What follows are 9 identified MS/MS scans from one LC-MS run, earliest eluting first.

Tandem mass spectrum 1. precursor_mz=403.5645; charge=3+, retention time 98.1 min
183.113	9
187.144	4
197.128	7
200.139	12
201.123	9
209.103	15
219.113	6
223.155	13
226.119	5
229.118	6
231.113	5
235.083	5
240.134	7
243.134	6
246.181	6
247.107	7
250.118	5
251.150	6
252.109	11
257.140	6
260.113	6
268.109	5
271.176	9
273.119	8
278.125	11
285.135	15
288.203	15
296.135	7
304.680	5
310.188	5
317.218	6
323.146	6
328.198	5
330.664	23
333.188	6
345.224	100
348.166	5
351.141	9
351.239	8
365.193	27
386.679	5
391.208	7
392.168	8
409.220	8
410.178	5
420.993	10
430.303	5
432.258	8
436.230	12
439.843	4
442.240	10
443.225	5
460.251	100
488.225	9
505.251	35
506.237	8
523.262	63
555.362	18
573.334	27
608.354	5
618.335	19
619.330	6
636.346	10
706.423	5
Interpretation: LNHASIIDGLR (99%)
Share of listed intensity explained: 68%
Organism: Chlorobaculum tepidum
Marked peaks: 288.203 is y2, 345.224 is y3, 460.251 is y4, 573.334 is y5, 365.193 is b3, 436.230 is b4, 523.262 is b5, 636.346 is b6, 271.176 is y2-NH3, 328.198 is y3-NH3, 442.240 is y4-H2O, 443.225 is y4-NH3, 348.166 is b3-NH3, 505.251 is b5-H2O, 506.237 is b5-NH3, 618.335 is b6-H2O, 200.139 is a2, 608.354 is a6, 183.113 is internal SI-H2O, 201.123 is internal SI, 209.103 is internal HA, 229.118 is internal ID, 252.109 is internal NH, 278.125 is internal HAS-H2O, 296.135 is internal HAS, 323.146 is internal NHA, 409.220 is internal HASI, 410.178 is internal NHAS

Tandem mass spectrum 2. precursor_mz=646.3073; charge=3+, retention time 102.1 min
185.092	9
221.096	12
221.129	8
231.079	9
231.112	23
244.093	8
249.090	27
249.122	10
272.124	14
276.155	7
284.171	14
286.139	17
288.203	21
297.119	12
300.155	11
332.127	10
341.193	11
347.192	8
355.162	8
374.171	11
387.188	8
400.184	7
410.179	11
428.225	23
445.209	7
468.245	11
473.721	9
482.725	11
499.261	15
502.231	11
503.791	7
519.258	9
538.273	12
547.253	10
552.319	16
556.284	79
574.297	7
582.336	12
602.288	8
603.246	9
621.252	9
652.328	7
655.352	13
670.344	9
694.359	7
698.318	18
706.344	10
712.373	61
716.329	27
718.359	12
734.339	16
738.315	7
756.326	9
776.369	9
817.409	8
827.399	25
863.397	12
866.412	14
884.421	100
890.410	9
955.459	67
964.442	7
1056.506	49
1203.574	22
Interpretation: M(ox)TTVDGLFTAGDGVGASGHK (99%)
Share of listed intensity explained: 73%
Organism: Chlorobaculum tepidum
Marked peaks: 284.171 is y2, 341.193 is y3, 428.225 is y4, 499.261 is y5, 556.284 is y6, 655.352 is y7, 712.373 is y8, 827.399 is y9, 884.421 is y10, 955.459 is y11, 1056.506 is y12, 1203.574 is y13, 602.288 is y13²⁺, 249.090 is b2, 621.252 is b6, 734.339 is b7, 538.273 is y6-H2O, 694.359 is y8-H2O, 866.412 is y10-H2O, 185.092 is b2-CH4SO, 231.079 is b2-H2O, 286.139 is b3-CH4SO, 332.127 is b3-H2O, 603.246 is b6-H2O, 670.344 is b7-CH4SO, 716.329 is b7-H2O, 817.409 is b8-CH4SO, 863.397 is b8-H2O, 964.442 is b9-H2O, 221.096 is a2, 706.344 is a7, 221.129 is internal FT-CO, 231.112 is internal FT-H2O, 244.093 is internal AGD, 249.122 is internal FT, 272.124 is internal VDG

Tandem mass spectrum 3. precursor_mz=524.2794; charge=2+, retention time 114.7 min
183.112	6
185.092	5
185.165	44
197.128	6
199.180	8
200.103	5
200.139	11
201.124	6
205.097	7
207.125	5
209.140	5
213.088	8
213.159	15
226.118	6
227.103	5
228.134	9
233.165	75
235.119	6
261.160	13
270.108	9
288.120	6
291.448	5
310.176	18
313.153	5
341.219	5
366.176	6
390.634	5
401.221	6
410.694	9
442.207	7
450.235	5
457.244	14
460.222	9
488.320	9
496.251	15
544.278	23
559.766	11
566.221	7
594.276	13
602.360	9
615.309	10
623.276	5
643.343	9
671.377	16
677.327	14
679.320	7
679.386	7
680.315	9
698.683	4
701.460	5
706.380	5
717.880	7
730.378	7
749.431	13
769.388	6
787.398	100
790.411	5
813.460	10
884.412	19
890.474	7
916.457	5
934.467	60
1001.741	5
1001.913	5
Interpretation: IFGSVSFYK (99%)
Share of listed intensity explained: 43%
Organism: Chlorobaculum tepidum
Marked peaks: 310.176 is y2, 457.244 is y3, 544.278 is y4, 643.343 is y5, 730.378 is y6, 787.398 is y7, 934.467 is y8, 261.160 is b2, 769.388 is y7-H2O, 916.457 is y8-H2O, 233.165 is a2, 205.097 is internal FG

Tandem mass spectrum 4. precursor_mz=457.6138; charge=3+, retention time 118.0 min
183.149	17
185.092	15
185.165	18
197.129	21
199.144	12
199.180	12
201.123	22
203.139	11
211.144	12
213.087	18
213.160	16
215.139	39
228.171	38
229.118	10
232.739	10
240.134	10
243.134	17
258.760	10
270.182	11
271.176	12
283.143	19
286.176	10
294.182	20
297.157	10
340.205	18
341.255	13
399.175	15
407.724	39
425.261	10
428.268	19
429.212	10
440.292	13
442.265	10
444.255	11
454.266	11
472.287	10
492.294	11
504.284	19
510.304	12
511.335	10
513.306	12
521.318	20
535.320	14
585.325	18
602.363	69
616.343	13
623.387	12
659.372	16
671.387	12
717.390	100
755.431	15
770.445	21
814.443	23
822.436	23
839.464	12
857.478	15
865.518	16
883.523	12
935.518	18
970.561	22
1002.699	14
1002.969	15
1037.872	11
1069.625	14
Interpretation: VKIEDGKIVVSIA (90%)
Share of listed intensity explained: 13%
Organism: Chlorobaculum tepidum
Marked peaks: 203.139 is y2, 228.171 is b2, 341.255 is b3, 585.325 is b5, 770.445 is b7, 883.523 is b8, 442.265 is b8²⁺, 211.144 is b2-NH3, 865.518 is b8-H2O

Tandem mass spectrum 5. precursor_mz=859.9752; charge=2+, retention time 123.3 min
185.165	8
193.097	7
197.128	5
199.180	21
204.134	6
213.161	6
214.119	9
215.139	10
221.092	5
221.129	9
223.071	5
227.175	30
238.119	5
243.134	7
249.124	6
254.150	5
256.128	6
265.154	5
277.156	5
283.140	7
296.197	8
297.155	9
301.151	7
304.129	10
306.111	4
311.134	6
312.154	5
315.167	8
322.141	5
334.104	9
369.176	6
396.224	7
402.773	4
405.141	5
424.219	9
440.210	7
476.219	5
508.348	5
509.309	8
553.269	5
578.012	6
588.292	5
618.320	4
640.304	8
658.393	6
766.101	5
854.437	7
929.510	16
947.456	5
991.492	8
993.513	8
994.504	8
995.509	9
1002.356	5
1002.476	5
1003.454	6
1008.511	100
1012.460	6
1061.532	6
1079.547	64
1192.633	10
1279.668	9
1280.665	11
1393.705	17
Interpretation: ILVNSIAPGTISAYSGR (99%)
Share of listed intensity explained: 63%
Organism: Chlorobaculum tepidum
Marked peaks: 553.269 is y5, 640.304 is y6, 854.437 is y8, 1008.511 is y10, 1079.547 is y11, 1192.633 is y12, 1279.668 is y13, 1393.705 is y14, 227.175 is b2, 991.492 is y10-NH3, 1061.532 is y11-H2O, 509.309 is b5-H2O, 199.180 is a2, 185.165 is internal LV-CO, 197.128 is internal TI-H2O, 213.161 is internal LV, 214.119 is internal VN, 215.139 is internal TI, 238.119 is internal PGT-H2O, 256.128 is internal PGT, 283.140 is internal VNS-H2O, 297.155 is internal NSI-H2O, 301.151 is internal VNS, 304.129 is internal SAY-H2O, 315.167 is internal NSI, 322.141 is internal SAY, 1280.665 is y13 13C

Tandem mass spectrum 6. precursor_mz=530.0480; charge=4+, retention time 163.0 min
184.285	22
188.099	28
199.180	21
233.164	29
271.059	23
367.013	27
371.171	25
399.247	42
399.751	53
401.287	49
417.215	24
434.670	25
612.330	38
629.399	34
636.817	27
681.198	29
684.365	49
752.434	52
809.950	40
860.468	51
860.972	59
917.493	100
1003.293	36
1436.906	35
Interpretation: IGLNTDFTNRDKLIDLLR (90%)
Share of listed intensity explained: 42%
Organism: Chlorobaculum tepidum
Marked peaks: 401.287 is y3, 629.399 is y5, 752.434 is y12²⁺, 809.950 is y13²⁺, 860.468 is y14²⁺, 917.493 is y15²⁺, 860.972 is y14²⁺ 13C

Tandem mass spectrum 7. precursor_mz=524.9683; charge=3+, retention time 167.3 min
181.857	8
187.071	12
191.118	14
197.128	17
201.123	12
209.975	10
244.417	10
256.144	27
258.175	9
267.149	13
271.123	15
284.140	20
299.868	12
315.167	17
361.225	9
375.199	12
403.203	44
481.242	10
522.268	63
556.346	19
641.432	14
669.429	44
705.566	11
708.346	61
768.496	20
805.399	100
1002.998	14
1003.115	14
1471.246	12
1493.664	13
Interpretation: KINSLLVPWFAER (99%)
Share of listed intensity explained: 72%
Organism: Chlorobaculum tepidum
Marked peaks: 375.199 is y3, 522.268 is y4, 708.346 is y5, 805.399 is y6, 403.203 is y6²⁺, 556.346 is b5, 669.429 is b6, 768.496 is b7, 641.432 is a6, 197.128 is internal VP, 201.123 is internal SL, 256.144 is internal PW-CO, 284.140 is internal PW, 315.167 is internal INS

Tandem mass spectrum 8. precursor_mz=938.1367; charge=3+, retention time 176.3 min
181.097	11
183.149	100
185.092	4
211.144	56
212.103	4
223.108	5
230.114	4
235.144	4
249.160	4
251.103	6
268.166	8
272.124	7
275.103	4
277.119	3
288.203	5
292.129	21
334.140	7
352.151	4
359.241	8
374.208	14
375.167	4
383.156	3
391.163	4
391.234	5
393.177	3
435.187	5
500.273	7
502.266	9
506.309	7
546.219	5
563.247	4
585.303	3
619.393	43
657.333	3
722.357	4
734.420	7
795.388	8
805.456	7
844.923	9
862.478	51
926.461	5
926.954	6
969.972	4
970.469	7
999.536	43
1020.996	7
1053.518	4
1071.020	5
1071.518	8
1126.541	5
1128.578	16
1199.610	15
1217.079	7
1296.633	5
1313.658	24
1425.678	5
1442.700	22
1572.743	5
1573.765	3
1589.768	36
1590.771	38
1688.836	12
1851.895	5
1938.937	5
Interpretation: AVPIYQTTSYVFENAEHGADLFALR (99%)
Share of listed intensity explained: 88%
Organism: Chlorobaculum tepidum
Marked peaks: 288.203 is y2, 359.241 is y3, 506.309 is y4, 619.393 is y5, 734.420 is y6, 805.456 is y7, 862.478 is y8, 999.536 is y9, 500.273 is y9²⁺, 1128.578 is y10, 1199.610 is y11, 1313.658 is y12, 657.333 is y12²⁺, 1442.700 is y13, 1589.768 is y14, 795.388 is y14²⁺, 1688.836 is y15, 844.923 is y15²⁺, 1851.895 is y16, 926.461 is y16²⁺, 1938.937 is y17, 969.972 is y17²⁺, 1071.020 is y19²⁺, 268.166 is b3, 1296.633 is y12-NH3, 1425.678 is y13-NH3, 1572.743 is y14-NH3, 1126.541 is y20-NH3²⁺, 183.149 is internal PI-CO, 211.144 is internal PI, 212.103 is internal QT-H2O, 223.108 is internal SY-CO, 230.114 is internal QT, 251.103 is internal SY, 277.119 is internal FE, 292.129 is internal YQ, 334.140 is internal TSY-H2O, 352.151 is internal TSY, 374.208 is internal PIY, 375.167 is internal YQT-H2O, 391.163 is internal FEN, 393.177 is internal YQT, 502.266 is internal PIYQ, 970.469 is y17²⁺ 13C, 1071.518 is y19²⁺ 13C, 1590.771 is y14 13C

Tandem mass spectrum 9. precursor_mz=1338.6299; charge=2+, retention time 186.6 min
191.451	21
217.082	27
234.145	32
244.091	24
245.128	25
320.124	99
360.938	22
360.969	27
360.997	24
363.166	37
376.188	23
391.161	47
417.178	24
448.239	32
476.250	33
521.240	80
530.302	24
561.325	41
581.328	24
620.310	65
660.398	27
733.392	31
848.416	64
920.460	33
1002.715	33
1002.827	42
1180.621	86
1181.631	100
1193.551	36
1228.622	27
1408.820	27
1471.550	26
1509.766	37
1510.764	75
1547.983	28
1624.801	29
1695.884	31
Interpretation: FGDAISEFDANPTMPFFEVLDVSK (90%)
Share of listed intensity explained: 52%
Organism: Chlorobaculum tepidum
Marked peaks: 234.145 is y2, 448.239 is y4, 561.325 is y5, 660.398 is y6, 1180.621 is y10, 1509.766 is y13, 320.124 is b3, 391.161 is b4, 363.166 is a4, 244.091 is internal GDA, 376.188 is internal FEV, 521.240 is internal PFFE, 620.310 is internal PFFEV, 733.392 is internal PFFEVL, 1181.631 is y10 13C

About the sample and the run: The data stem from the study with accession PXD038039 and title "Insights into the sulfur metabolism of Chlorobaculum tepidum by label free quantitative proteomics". The sample originates from Chlorobaculum tepidum TLS. Protein digestion was performed with trypsin. Fragmentation: HCD.